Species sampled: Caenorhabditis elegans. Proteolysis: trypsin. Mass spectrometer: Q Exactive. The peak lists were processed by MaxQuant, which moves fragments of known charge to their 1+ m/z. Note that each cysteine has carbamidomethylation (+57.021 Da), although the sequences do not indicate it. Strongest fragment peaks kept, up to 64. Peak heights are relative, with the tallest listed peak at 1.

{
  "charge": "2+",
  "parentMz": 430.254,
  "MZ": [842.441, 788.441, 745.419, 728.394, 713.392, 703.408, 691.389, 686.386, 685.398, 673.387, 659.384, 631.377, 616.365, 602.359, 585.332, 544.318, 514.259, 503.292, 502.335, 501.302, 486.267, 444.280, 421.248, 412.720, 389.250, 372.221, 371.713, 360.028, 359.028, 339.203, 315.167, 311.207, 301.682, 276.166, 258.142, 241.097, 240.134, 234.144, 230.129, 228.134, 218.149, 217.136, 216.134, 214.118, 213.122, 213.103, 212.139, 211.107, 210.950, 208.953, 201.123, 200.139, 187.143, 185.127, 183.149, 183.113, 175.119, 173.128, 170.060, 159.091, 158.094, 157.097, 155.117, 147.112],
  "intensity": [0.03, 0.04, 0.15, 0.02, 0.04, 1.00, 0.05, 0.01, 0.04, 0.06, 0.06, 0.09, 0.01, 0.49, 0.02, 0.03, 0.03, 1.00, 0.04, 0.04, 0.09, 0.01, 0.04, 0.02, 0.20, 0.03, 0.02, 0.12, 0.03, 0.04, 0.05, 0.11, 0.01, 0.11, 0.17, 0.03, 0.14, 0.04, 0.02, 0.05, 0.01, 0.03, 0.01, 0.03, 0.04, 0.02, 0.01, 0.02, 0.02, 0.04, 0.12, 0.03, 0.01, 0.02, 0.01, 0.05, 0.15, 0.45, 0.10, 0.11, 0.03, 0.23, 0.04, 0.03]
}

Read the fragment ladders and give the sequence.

Precursor at m/z 430.254 and 2+, hence neutral mass 858.493 Da.

y fragments, read from the C-terminus, starting with one water and one proton (19.018):
y1 175.119: +156.101 = R
y2 276.166: +101.047 = T
y3 389.250: +113.084 = L/I
y4 503.292: +114.042 = N
y5 602.359: +99.067 = V
y6 703.408: +101.049 = T
Last y ion to whole peptide (MH+): 156.09 = possibly R, or G + V (order not shown)

Stepping through the b ions from the N-terminus, beginning from a proton (1.007):
b ion 157.097: +156.090 = possibly R, or G + V (order not shown)
b ion 258.142: +101.045 = T

The steps fix [156.090]TVNLTR, where a mass stands for residues that they leave open. L stands for leucine or isoleucine, which have the same mass.

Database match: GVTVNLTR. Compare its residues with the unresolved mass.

Gap 156.090 -> GV (156.090)
Whole peptide: calculated 858.492 Da, measured 858.493.

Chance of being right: 99%
Peak assignments: 157.10 [b2] | 158.09 [y1-NH3] | 173.13 [int VT-CO] | 175.12 [y1] | 183.11 [int VT-H2O] | 200.14 [int NL-CO] | 201.12 [int VT] | 214.12 [int VN] | 228.13 [int NL] | 240.13 [b3-H2O] | 258.14 [b3] | 276.17 [y2] | 301.68 [y5++] | 315.17 [int TVN] | 339.20 [b4-H2O] | 372.22 [y3-NH3] | 389.25 [y3] | 421.25 [prec-H2O++] | 486.27 [y4-NH3] | 503.29 [y4] | 585.33 [y5-NH3] | 602.36 [y5] | 686.39 [y6-NH3] | 703.41 [y6]